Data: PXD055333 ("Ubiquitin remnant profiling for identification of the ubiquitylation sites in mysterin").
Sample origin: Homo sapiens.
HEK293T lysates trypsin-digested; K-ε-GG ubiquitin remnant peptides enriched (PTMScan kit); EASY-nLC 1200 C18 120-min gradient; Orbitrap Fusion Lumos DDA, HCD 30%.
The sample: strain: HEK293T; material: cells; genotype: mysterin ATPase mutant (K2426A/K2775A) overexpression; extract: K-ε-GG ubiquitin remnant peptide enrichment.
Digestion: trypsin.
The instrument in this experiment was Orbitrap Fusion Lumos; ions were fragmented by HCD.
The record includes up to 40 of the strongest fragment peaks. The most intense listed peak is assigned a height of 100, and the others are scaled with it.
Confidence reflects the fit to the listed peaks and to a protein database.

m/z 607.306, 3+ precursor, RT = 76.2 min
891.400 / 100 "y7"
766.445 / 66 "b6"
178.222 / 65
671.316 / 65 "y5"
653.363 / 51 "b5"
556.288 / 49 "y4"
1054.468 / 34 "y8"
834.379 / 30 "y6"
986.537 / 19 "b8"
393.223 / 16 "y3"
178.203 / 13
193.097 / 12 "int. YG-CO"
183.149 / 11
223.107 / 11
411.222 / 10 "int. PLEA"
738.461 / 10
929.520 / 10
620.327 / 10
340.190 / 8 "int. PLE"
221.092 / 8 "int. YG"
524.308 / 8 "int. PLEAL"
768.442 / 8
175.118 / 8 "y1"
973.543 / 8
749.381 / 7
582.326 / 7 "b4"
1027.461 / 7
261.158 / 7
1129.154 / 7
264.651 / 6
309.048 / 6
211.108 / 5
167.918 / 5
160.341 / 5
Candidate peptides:
  K[GG]PLEALYGYDYFAR (very high, 99%)
PTMs: a diglycine remnant of ubiquitin on K1 | Formula: C86H122N20O24 | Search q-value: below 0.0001 | Taxon: Homo sapiens | Order not fixed by the main ion series: K1-E4, F12-A13